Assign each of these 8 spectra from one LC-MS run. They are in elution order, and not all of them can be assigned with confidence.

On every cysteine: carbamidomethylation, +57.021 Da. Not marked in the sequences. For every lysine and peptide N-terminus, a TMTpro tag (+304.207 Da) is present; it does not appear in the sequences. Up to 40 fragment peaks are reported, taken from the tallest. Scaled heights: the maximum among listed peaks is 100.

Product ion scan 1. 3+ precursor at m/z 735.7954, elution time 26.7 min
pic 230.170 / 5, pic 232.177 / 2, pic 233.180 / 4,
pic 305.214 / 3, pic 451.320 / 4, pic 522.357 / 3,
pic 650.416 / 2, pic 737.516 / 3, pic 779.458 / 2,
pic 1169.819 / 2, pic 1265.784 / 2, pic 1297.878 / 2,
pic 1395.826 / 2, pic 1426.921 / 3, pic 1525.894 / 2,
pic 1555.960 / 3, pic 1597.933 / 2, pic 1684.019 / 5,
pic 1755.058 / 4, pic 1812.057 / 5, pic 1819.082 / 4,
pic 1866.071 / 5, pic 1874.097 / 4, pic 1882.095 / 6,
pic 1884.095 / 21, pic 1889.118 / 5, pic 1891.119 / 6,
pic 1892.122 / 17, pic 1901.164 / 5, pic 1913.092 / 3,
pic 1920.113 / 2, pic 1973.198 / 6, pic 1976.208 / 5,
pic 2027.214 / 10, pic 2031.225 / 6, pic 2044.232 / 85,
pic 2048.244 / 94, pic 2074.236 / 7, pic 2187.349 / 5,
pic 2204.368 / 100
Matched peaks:
451.320,y1
522.357,y2
650.416,y3
779.458,y4
737.516,b1
1169.819,b2
1297.878,b3
1426.921,b4
1555.960,b5
1684.019,b6
1755.058,b7
305.214,whole tag
Possible peptides:
- KKQEEQAK (confidence 0.90)
Modified residues: only the fixed ones; Calculated monoisotopic mass: 2204.3635 Da; Precursor error: +0.4 ppm; Share of listed intensity explained: 8%

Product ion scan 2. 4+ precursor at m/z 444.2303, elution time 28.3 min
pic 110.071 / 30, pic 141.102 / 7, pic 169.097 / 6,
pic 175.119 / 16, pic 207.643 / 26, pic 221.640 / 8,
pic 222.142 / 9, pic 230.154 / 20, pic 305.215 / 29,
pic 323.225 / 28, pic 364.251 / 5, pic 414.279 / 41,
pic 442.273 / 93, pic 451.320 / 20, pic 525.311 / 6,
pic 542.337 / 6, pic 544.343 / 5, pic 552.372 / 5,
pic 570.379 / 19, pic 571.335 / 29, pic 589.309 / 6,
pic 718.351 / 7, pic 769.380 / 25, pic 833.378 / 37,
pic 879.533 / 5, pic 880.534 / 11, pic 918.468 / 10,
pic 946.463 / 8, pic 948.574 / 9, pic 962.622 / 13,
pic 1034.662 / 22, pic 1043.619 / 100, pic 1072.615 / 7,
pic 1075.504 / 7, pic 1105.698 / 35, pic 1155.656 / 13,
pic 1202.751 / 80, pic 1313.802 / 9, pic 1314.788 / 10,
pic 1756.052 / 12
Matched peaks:
451.320,y1
552.372,y2
589.309,b2
718.351,b3
833.378,b4
946.463,b5
1075.504,b6
525.311,b2-64
769.380,b4-64
918.468,a5
110.071,immonium H
305.215,whole tag
Possible peptides:
- M(ox)HEDIEM(ox)TK (confidence 0.80)
- HM(ox)EDIEM(ox)TK (confidence 0.10)
These differ by one swap of neighbours.

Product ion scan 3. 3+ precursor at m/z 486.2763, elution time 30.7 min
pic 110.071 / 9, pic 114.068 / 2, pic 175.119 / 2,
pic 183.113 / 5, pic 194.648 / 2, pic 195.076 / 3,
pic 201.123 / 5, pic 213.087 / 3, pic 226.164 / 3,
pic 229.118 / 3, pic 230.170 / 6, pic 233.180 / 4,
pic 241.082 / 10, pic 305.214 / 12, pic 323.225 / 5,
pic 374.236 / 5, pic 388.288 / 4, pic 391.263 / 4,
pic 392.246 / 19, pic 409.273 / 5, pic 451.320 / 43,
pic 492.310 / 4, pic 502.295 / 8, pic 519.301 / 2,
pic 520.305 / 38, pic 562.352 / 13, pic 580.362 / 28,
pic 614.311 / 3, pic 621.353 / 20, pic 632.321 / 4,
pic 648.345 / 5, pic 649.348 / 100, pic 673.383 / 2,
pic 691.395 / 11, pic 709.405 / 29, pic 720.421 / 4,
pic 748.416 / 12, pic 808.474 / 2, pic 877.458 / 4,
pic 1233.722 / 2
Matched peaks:
451.320,y1
226.164,y1^2
580.362,y2
709.405,y3
808.474,y4
392.246,b1
520.305,b2
649.348,b3
748.416,b4
877.458,b5
562.352,y2-18
691.395,y3-18
502.295,b2-18
632.321,b3-17
492.310,a2
621.353,a3
720.421,a4
201.123,internal-EV-28
229.118,internal-EV
305.214,whole tag
Possible peptides:
- SQEVEEK (confidence 0.99)
Modified residues: only the fixed ones; Calculated monoisotopic mass: 1455.8066 Da; Precursor error: +0.3 ppm; Share of listed intensity explained: 81%

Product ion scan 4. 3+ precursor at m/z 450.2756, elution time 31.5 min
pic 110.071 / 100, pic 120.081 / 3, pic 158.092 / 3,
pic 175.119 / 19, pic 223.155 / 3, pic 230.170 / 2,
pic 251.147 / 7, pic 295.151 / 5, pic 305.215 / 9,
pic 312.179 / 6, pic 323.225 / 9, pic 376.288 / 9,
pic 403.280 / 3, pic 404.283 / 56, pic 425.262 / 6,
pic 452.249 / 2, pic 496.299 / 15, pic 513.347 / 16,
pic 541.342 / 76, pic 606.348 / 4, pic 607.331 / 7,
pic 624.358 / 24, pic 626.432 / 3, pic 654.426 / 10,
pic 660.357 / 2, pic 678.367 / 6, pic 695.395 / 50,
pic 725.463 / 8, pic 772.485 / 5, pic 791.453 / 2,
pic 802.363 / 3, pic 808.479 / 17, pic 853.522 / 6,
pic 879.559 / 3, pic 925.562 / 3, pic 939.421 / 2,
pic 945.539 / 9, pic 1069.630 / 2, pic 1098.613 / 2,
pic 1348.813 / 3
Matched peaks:
175.119,y1
312.179,y2
425.262,y3
496.299,y4
624.358,y5
695.395,y6
808.479,y7
945.539,y8
404.283,b1
541.342,b2
654.426,b3
725.463,b4
853.522,b5
158.092,y1-17
295.151,y2-17
607.331,y5-17
678.367,y6-17
791.453,y7-17
376.288,a1
513.347,a2
626.432,a3
1348.813,precursor
110.071,immonium H
305.215,whole tag
Possible peptides:
- VHLAQALHR (confidence 0.99)
Modified residues: only the fixed ones; Calculated monoisotopic mass: 1347.8060 Da; Precursor error: -0.8 ppm; Share of listed intensity explained: 89%

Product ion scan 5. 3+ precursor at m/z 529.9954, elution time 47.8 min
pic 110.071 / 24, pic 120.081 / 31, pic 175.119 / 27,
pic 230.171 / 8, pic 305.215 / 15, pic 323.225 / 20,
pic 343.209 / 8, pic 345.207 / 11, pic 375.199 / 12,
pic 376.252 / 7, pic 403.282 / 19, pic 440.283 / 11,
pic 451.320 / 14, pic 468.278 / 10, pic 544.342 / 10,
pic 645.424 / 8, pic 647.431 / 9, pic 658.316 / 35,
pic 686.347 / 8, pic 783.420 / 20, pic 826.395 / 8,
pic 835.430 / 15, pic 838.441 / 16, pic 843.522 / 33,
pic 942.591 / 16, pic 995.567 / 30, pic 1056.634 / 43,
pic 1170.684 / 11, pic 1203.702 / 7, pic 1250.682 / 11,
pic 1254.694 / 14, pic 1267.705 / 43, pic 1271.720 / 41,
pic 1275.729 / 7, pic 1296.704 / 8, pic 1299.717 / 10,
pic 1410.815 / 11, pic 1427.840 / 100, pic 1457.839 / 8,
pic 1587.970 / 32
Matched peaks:
175.119,y1
403.282,y4^2
1170.684,y7
783.420,b4
1587.970,precursor
305.215,whole tag
Possible peptides:
- ISYDVVKR (confidence 0.90)
Modified residues: only the fixed ones; Calculated monoisotopic mass: 1586.9641 Da; Precursor error: +0.2 ppm; Share of listed intensity explained: 16%

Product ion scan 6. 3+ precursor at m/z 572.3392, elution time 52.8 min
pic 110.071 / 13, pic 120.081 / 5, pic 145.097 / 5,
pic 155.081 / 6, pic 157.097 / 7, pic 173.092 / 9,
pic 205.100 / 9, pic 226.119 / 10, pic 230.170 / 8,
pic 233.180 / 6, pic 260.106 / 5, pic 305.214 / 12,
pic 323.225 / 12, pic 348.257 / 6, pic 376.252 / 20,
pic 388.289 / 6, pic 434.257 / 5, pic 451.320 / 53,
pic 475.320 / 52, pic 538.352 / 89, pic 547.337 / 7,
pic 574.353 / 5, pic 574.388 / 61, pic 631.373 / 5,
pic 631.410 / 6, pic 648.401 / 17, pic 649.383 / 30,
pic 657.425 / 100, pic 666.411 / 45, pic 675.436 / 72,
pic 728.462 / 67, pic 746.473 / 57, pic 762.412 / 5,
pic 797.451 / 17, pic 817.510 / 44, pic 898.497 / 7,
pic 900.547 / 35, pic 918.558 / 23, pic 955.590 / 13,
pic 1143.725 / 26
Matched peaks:
451.320,y1
538.352,y2
666.411,y3
797.451,y4
898.497,y5
376.252,b1
475.320,b2
574.388,b3
675.436,b4
746.473,b5
817.510,b6
918.558,b7
648.401,y3-18
649.383,y3-17
657.425,b4-18
728.462,b5-18
900.547,b7-18
348.257,a1
145.097,internal-TA-28
155.081,internal-TA-18
173.092,internal-TA
260.106,internal-MQ
305.214,whole tag
Possible peptides:
- AVVTAATMQSK (confidence 0.99)
Modified residues: only the fixed ones; Calculated monoisotopic mass: 1713.9944 Da; Precursor error: +0.8 ppm; Share of listed intensity explained: 85%

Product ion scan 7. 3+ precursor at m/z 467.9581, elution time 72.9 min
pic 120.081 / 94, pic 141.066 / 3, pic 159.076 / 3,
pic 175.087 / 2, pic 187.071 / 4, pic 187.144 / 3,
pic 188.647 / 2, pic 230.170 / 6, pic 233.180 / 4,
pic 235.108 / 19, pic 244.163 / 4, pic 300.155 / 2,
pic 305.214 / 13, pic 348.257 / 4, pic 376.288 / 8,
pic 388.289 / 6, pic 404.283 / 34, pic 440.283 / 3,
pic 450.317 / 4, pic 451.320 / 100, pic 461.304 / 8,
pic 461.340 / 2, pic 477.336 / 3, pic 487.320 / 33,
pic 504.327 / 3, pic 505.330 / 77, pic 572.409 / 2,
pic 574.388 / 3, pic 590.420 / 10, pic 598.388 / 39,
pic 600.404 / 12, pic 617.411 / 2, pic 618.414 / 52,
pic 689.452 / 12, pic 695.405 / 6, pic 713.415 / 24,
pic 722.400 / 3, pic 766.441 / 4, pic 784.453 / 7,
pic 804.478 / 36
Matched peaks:
451.320,y1
598.388,y2
713.415,y3
784.453,y4
404.283,b1
505.330,b2
618.414,b3
689.452,b4
804.478,b5
695.405,y3-18
766.441,y4-18
487.320,b2-18
600.404,b3-18
376.288,a1
477.336,a2
590.420,a3
159.076,internal-AD-28
187.071,internal-AD
300.155,internal-LAD
120.081,immonium F
305.214,whole tag
Possible peptides:
- VTLADFK (confidence 0.99)
Modified residues: only the fixed ones; Calculated monoisotopic mass: 1400.8524 Da; Precursor error: +0.0 ppm; Share of listed intensity explained: 87%

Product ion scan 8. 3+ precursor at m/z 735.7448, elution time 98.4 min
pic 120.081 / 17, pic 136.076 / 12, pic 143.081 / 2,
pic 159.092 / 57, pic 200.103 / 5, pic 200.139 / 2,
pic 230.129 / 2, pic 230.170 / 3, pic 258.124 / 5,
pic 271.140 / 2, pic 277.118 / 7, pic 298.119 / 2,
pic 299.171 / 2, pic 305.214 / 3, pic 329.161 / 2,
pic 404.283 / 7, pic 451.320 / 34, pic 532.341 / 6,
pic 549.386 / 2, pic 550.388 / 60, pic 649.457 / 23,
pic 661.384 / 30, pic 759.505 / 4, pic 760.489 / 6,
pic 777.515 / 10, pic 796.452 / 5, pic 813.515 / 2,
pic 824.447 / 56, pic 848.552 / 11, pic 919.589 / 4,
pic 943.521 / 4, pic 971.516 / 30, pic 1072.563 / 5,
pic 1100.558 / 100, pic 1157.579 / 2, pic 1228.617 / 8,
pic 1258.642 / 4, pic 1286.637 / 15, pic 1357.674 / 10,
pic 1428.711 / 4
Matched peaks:
451.320,y1
550.388,y2
649.457,y3
777.515,y4
848.552,y5
919.589,y6
404.283,b1
532.341,b2
661.384,b3
824.447,b4
971.516,b5
1100.558,b6
1286.637,b7
1357.674,b8
1428.711,b9
759.505,y4-18
760.489,y4-17
796.452,a4
943.521,a5
1072.563,a6
1258.642,a7
143.081,internal-AA
200.103,internal-AQ
230.129,internal-WA-28
258.124,internal-WA
271.140,internal-AAQ
277.118,internal-FE
299.171,internal-AQV
329.161,internal-WAA
120.081,immonium F
136.076,immonium Y
159.092,immonium W
305.214,whole tag
Possible peptides:
- VQEYFEWAAQVVK (confidence 0.99)
Modified residues: only the fixed ones; Calculated monoisotopic mass: 2204.2127 Da; Precursor error: -0.1 ppm; Share of listed intensity explained: 96%

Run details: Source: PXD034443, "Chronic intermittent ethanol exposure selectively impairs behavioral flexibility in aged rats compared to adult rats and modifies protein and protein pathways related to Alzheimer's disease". The sample derives from Rattus norvegicus. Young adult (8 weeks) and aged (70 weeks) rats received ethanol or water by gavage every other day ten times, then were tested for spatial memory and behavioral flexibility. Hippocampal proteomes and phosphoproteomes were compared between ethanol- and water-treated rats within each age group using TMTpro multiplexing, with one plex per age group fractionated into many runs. The sample: material: hippocampus; time: aged (70 weeks old at start); tmt mix: ethanol gavage and water gavage rats; fraction: 13. Proteins were proteolysed with trypsin. MS/MS acquired on Q Exactive HF.